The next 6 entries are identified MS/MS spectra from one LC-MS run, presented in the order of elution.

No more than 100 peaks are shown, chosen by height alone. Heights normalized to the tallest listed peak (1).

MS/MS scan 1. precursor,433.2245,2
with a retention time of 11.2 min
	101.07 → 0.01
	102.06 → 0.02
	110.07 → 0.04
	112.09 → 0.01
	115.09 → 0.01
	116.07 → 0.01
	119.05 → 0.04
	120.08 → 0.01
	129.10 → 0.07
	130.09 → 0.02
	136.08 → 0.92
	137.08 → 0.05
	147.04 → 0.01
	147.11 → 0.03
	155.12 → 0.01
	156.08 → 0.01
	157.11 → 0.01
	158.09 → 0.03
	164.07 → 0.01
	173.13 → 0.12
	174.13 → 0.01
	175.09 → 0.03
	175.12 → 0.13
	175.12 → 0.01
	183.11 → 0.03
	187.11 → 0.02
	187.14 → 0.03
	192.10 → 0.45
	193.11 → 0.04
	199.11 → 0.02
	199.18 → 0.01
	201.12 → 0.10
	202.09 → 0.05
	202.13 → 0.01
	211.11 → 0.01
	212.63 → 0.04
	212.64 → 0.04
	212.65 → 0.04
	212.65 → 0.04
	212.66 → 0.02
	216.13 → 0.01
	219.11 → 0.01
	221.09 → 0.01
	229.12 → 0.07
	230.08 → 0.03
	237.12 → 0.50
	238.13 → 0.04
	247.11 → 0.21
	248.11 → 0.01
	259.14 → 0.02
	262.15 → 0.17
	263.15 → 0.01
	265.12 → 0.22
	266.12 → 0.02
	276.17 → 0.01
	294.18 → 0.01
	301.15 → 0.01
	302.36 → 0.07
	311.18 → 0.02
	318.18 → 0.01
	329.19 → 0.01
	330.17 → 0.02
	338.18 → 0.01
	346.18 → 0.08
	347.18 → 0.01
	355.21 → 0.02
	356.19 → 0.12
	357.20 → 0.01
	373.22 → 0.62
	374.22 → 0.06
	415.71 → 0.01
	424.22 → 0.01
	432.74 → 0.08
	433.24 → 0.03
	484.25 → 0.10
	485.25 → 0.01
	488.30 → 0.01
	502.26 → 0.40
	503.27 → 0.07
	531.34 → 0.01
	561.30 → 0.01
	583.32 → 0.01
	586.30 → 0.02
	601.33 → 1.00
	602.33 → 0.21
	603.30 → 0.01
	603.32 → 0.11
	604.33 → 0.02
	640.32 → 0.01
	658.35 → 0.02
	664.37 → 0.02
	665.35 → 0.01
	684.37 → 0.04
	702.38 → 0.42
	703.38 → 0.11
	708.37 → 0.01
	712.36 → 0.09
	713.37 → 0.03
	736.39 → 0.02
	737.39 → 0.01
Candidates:
1. YTVQ[+0.9840]PTR	very high, 99%
Share of listed intensity explained: 75%
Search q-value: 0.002
Assignments: 601.33 y5, 136.08 imm. Y, 373.22 y3, 237.12 a2, 702.38 y6, 502.26 y4, 265.12 b2, 602.33 y5 13C, 247.11 b2-18, 175.12 y1, 173.13 internal-TV-28, 356.19 y3-17, 703.38 y6 13C, 201.12 internal-TV, 484.25 y4-18, 346.18 b3-18, 229.12 internal-VQ[+0.9840], 503.27 y4 13C, 374.22 y3 13C, 137.08 imm. Y 13C, 238.13 a2 13C, 684.37 y6-18, 183.11 internal-TV-18, 158.09 y1-17, 330.17 internal-TVQ[+0.9840], 266.12 b2 13C, 259.14 y2-17, 355.21 y3-18, 199.11 internal-PT, 485.25 y4-18 13C, 424.22 prec-18(2+), 248.11 b2-18 13C, 157.11 y1-18, 112.09 imm. R-17, 202.13 internal-TV 13C, 347.18 b3-18 13C, 174.13 internal-TV-28 13C, 583.32 y5-18, 357.20 y3-17 13C, 276.17 y2

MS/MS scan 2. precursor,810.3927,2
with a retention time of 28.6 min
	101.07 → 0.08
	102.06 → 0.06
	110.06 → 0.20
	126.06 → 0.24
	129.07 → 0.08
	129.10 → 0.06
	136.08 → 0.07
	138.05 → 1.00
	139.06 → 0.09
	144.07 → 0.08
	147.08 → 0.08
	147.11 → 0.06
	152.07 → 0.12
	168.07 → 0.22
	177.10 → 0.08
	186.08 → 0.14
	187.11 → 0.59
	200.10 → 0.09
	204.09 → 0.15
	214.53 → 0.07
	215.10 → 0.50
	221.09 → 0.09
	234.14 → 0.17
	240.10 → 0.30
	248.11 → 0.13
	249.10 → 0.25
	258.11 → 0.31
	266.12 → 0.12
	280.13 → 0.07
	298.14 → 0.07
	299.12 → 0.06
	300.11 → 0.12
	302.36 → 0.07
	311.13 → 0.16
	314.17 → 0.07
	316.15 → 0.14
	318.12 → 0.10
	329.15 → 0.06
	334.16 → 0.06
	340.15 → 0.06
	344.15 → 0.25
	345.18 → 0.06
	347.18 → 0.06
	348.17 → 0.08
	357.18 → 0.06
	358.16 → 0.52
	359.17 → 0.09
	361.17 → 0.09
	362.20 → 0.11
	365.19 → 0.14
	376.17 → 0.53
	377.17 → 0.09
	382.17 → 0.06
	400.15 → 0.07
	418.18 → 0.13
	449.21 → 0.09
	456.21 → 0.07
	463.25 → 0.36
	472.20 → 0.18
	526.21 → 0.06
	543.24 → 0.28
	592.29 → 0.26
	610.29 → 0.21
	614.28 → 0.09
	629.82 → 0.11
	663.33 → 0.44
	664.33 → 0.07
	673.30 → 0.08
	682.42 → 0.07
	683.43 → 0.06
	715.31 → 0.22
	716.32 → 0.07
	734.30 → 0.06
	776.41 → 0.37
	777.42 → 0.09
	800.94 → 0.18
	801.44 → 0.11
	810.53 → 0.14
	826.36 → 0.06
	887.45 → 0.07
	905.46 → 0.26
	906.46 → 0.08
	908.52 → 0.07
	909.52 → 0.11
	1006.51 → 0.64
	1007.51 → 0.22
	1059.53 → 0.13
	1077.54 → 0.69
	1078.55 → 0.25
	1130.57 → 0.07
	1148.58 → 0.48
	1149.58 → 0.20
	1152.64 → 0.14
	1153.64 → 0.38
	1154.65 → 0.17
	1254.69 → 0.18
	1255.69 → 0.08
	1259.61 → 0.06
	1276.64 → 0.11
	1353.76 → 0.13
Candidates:
1. DVEQAATELAETQSK	very high, 99%
Share of listed intensity explained: 51%
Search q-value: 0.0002
Assignments: 1077.54 y10, 1006.51 y9, 187.11 a2, 215.10 b2, 1148.58 y11, 663.33 y6, 776.41 y7, 463.25 y4, 258.11 internal-EQ, 240.10 internal-EQ-18, 543.24 b5, 592.29 y5, 905.46 y8, 344.15 b3, 1078.55 y10 13C, 1007.51 y9 13C, 1149.58 y11 13C, 472.20 b4, 234.14 y2, 311.13 internal-EQA-18, 316.15 a3, 1059.53 y10-18, 362.20 y3, 1276.64 y12, 629.82 y12-18(2+), 614.28 b6, 777.42 y7 13C, 200.10 internal-QA, 101.07 imm. Q, 906.46 y8 13C, 314.17 internal-ELA, 664.33 y6 13C, 887.45 y8-18, 1130.57 y11-18, 345.18 y3-17, 526.21 b5-17, 129.10 y1-18, 147.11 y1, 329.15 internal-EQA, 1259.61 y12-17, 102.06 imm. E, 826.36 b8-18, 357.18 internal-VEQ

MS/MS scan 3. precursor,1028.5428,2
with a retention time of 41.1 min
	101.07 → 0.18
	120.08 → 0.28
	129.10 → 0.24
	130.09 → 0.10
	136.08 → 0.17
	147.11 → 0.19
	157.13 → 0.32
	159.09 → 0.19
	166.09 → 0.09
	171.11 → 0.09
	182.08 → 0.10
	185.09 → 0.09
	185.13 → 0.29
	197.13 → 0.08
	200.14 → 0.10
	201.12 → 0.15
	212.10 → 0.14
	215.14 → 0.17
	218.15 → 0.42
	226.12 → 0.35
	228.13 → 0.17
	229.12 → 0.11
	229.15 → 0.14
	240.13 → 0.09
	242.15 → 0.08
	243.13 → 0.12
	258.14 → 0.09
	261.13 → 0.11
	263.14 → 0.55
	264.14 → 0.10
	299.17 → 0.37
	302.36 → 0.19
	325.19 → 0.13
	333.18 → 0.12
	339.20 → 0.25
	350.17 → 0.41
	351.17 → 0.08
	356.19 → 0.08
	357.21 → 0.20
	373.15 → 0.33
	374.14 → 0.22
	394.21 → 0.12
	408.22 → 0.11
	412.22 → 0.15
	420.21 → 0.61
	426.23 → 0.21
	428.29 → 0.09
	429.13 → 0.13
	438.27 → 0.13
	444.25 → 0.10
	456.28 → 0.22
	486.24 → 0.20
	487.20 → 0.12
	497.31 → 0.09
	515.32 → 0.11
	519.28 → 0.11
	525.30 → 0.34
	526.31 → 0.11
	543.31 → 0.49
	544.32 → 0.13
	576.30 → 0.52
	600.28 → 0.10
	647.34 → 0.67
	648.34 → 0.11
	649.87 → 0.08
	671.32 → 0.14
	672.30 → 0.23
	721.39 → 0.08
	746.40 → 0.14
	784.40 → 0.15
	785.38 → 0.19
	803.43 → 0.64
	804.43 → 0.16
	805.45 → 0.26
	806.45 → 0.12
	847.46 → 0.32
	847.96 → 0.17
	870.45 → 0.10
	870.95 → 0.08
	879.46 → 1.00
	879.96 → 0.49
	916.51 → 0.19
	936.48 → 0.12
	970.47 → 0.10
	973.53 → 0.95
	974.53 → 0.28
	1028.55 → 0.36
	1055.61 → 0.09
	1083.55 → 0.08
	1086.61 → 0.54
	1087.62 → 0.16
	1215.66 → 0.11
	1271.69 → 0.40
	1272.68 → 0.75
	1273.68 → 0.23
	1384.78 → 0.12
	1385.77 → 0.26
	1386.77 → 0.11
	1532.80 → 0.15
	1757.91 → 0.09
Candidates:
1. AINPQM[+15.9949]IGQ[+0.9840]LGLGVAGVSDAK	very high, 98%
Share of listed intensity explained: 66%
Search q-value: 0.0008
Assignments: 879.46 y18(2+), 973.53 y11, 1272.68 y14, 647.34 y7, 803.43 y9, 420.21 y4, 1086.61 y12, 576.30 y6, 879.96 y18(2+) 13C, 218.15 y2, 299.17 b3, 1028.55 prec(2+), 226.12 internal-PQ, 373.15 internal-PQM[+15.9949], 157.13 a2, 847.46 y18-64(2+), 185.13 b2, 974.53 y11 13C, 1385.77 y15, 129.10 y1-18, 672.30 internal-PQM[+15.9949]IGQ[+0.9840], 1273.68 y14 13C, 486.24 internal-PQM[+15.9949]I, 916.51 y10, 147.11 y1, 101.07 imm. Q, 847.96 y18-64(2+) 13C, 215.14 internal-Q[+0.9840]L-28, 228.13 internal-IN, 1087.62 y12 13C, 804.43 y9 13C, 1532.80 y16, 201.12 y2-17, 784.40 b7, 671.32 b6, 212.10 internal-NP, 746.40 y8, 325.19 internal-INP, 333.18 y3, 243.13 internal-Q[+0.9840]L, 487.20 internal-NPQM[+15.9949], 936.48 y19(2+), 648.34 y7 13C, 261.13 internal-M[+15.9949]I, 1386.77 y15 13C, 519.28 y5, 1215.66 y13, 130.09 y1-17, 970.47 b9, 870.45 y18-18(2+), 200.14 y2-18, 1757.91 y18, 171.11 internal-IG, 870.95 y18-18(2+) 13C, 1083.55 b10

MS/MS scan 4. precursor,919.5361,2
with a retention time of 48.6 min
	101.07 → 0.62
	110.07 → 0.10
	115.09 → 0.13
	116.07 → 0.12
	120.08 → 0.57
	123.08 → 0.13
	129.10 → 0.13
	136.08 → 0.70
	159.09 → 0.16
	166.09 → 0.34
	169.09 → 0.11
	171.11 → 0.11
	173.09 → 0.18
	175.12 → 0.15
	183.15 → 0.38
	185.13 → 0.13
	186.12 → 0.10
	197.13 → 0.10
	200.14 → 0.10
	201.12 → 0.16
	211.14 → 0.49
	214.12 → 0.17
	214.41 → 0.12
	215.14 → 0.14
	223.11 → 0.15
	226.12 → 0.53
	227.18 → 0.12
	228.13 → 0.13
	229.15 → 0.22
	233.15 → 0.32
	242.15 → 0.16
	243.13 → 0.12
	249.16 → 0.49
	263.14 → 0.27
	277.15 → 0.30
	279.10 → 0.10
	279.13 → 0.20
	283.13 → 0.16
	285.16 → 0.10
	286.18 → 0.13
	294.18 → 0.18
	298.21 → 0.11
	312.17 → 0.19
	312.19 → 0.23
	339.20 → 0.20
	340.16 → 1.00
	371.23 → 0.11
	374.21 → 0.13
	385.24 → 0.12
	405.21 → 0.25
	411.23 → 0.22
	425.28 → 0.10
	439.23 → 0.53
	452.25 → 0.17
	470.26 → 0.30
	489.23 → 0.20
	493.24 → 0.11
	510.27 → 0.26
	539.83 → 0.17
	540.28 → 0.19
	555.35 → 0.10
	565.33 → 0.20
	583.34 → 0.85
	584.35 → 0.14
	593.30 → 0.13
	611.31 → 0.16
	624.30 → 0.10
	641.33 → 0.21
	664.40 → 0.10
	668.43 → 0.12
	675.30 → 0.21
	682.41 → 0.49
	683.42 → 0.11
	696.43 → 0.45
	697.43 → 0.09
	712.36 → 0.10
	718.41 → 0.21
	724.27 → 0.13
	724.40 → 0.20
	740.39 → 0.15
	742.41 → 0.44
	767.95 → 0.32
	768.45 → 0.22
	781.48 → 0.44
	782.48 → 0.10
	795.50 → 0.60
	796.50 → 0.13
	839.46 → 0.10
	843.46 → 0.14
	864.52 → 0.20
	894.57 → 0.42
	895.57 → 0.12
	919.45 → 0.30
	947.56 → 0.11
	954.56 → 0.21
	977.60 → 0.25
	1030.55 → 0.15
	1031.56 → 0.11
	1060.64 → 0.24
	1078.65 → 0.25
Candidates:
1. IPLTSAIVVTTPQNVATL	very high, 99%
Share of listed intensity explained: 42%
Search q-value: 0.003
Assignments: 340.16 internal-PQN, 583.34 b6, 101.07 imm. Q, 795.50 b8, 439.23 internal-PQNV, 211.14 b2, 696.43 b7, 742.41 y7, 894.57 b9, 183.15 a2, 233.15 y2, 470.26 internal-PLTSA, 510.27 internal-PQNVA, 1078.65 b11-18, 977.60 b10-18, 312.19 internal-PLT, 724.40 y7-18, 565.33 b6-18, 294.18 internal-PLT-18, 611.31 internal-PQNVAT, 584.35 b6 13C, 215.14 y2-18, 843.46 y8, 286.18 y3-18, 796.50 b8 13C, 895.57 b9 13C, 385.24 y4-18, 668.43 a7, 371.23 internal-SAIV, 285.16 internal-NVA, 555.35 a6, 425.28 b4, 697.43 b7 13C

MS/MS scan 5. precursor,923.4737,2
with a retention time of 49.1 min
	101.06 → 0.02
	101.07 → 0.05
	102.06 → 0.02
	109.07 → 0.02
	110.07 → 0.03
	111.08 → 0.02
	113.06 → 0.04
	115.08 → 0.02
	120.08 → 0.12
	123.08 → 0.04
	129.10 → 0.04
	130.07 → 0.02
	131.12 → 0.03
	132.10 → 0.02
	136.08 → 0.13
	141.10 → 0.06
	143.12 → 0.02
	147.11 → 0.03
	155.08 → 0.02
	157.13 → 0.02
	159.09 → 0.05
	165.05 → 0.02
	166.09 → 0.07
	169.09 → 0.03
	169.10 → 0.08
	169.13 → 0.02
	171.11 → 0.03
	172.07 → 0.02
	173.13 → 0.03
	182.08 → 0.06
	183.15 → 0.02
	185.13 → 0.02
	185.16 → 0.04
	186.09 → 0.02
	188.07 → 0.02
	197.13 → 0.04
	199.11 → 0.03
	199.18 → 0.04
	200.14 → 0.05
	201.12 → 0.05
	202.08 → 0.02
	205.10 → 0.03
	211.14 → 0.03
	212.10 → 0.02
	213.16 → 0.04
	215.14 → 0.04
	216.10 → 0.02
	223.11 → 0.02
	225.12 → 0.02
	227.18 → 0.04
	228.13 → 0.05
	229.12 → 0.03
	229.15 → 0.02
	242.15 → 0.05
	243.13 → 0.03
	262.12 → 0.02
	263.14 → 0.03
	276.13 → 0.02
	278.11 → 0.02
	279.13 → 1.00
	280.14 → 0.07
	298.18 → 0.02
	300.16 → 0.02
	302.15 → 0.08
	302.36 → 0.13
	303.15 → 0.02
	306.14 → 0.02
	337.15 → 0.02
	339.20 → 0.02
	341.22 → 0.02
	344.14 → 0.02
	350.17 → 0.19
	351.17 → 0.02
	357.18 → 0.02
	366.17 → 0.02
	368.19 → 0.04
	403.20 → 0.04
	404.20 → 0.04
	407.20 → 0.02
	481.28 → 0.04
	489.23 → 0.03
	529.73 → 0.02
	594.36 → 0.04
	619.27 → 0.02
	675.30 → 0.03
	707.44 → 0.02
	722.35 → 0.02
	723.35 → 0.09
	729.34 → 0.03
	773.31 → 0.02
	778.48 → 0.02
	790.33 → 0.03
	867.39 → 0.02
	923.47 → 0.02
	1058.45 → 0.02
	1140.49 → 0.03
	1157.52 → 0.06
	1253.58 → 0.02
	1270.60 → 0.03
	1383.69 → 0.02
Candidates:
1. LDDFQGNPNGVILIAPY	very high, 99%
Share of listed intensity explained: 56%
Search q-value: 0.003
Assignments: 279.13 y2, 350.17 y3, 136.08 imm. Y, 120.08 imm. F, 169.10 internal-AP, 280.14 y2 13C, 182.08 y1, 1157.52 b11, 141.10 internal-AP-28, 201.12 a2, 101.07 imm. Q, 227.18 internal-IL, 594.36 internal-PNGVIL, 213.16 internal-VI, 185.16 internal-VI-28, 368.19 internal-PNGV, 481.28 internal-PNGVI, 199.18 internal-IL-28, 1270.60 b12, 790.33 b7, 1140.49 b11-17, 229.12 b2, 773.31 b7-17, 344.14 b3, 351.17 y3 13C, 619.27 b5, 157.13 internal-IA-28, 212.10 internal-NP, 923.47 prec(2+), 1253.58 b12-17, 185.13 internal-IA, 172.07 internal-GN, 276.13 internal-FQ, 186.09 internal-QG, 1383.69 b13, 1058.45 b10

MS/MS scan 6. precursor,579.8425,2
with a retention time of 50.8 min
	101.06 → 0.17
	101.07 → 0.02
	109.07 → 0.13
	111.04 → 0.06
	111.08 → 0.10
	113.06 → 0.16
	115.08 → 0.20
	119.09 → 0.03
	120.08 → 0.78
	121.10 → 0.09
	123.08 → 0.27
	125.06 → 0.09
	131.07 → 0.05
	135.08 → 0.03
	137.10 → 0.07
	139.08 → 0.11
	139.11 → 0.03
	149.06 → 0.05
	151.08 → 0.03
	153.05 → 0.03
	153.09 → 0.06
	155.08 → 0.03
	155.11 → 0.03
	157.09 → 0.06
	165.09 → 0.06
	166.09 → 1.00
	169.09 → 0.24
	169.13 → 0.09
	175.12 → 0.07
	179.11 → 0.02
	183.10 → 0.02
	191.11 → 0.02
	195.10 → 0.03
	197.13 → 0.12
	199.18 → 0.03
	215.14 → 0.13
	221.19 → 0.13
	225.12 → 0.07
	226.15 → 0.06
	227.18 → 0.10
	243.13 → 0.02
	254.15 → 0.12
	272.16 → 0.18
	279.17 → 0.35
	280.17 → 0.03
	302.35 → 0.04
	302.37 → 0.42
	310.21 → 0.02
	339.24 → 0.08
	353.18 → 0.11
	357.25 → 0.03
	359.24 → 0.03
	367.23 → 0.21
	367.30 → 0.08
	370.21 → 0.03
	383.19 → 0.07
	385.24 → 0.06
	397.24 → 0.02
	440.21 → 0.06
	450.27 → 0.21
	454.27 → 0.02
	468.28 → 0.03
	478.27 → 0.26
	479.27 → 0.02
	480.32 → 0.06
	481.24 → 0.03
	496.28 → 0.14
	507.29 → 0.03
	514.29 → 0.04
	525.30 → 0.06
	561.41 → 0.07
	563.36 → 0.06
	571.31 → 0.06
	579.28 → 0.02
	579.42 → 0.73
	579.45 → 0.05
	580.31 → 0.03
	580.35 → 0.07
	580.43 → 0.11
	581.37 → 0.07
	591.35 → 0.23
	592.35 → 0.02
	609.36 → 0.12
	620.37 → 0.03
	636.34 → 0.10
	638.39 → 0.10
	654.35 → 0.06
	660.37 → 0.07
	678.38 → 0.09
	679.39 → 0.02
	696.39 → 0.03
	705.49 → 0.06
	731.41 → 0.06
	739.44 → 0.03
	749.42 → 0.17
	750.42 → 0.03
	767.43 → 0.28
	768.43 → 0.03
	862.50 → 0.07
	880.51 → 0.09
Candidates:
1. ELGPVISALLF	very high, 99%
Share of listed intensity explained: 48%
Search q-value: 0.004
Assignments: 166.09 y1, 120.08 imm. F, 279.17 y2, 767.43 b8, 478.27 b5-18, 591.35 b6-18, 367.23 internal-LGPV, 272.16 a3, 749.42 b8-18, 496.28 b5, 215.14 a2, 197.13 internal-PV, 254.15 internal-GPV, 609.36 b6, 227.18 internal-LL, 880.51 b9, 169.13 internal-PV-28, 678.38 b7-18, 581.37 a6, 862.50 b9-18, 225.12 b2-18, 385.24 internal-ISAL, 199.18 internal-LL-28, 750.42 b8-18 13C, 280.17 y2 13C, 768.43 b8 13C, 155.08 internal-GP, 696.39 b7, 468.28 a5, 739.44 a8, 310.21 internal-PVI, 397.24 internal-PVIS, 243.13 b2, 592.35 b6-18 13C, 479.27 b5-18 13C, 679.39 b7-18 13C

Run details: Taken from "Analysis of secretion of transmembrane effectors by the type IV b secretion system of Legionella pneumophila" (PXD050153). Species of origin: Legionella pneumophila. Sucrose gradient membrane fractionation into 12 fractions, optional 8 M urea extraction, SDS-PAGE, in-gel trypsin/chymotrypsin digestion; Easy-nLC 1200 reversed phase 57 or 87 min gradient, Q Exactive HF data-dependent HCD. Proteolysis was carried out with trypsin. The peptide ions were fragmented by HCD.